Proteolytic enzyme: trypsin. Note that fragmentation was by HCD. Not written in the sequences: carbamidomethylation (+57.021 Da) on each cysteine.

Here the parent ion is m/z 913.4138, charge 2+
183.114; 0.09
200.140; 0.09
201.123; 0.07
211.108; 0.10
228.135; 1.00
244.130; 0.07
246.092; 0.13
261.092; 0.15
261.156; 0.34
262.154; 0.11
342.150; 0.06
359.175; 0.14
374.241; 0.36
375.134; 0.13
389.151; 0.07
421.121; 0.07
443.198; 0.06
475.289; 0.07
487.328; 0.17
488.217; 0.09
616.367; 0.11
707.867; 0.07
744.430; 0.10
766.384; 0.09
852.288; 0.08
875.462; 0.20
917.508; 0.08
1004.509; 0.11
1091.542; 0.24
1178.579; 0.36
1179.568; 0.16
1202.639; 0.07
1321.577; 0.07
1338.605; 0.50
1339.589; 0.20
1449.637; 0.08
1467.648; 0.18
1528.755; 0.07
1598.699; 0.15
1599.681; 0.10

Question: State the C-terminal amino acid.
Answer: Lysine, i.e. K.

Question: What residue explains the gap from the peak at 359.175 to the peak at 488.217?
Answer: Measured gap 129.042 versus residue mass 129.043: a match to glutamate (E).

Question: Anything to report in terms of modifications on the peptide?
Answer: None to report.

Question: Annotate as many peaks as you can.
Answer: 261.156: y2 +NK, 374.241: y3 +L, 487.328: y4 +I, 616.367: y5 +E, 744.430: y6 +Q, 875.462: y7 +M, 1004.509: y8 +E, 1091.542: y9 +S, 1178.579: y10 +S, 1338.605: y11 +C, 1467.648: y12 +E, 1598.699: y13 +M, 228.135: b2 +IN, 359.175: b3 +M, 488.217: b4 +E, 244.130: y2-NH3, 1321.577: y11-NH3, 1449.637: y12-H2O, 211.108: b2-NH3, 342.150: b3-NH3, 200.140: a2, 246.092: NM internal, 261.092: ME internal, 375.134: NME internal, 389.151: EMQ internal, 421.121: MEC internal

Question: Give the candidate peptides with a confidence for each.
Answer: INMECSSEMQEILNK
P(correct): 0.99
Alternative assignments: none found

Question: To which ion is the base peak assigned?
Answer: The ion b2 accounts for m/z 228.135: the first 2 residues (IN), charge 1+.

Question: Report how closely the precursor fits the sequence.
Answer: The m/z calculates to 913.4101, so the error is +4.1 ppm.

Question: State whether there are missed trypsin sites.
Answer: Missed cleavages: none.

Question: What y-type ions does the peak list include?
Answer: y2, y3, y4, y5, y6, y7, y8, y9, y10, y11, y12 and y13.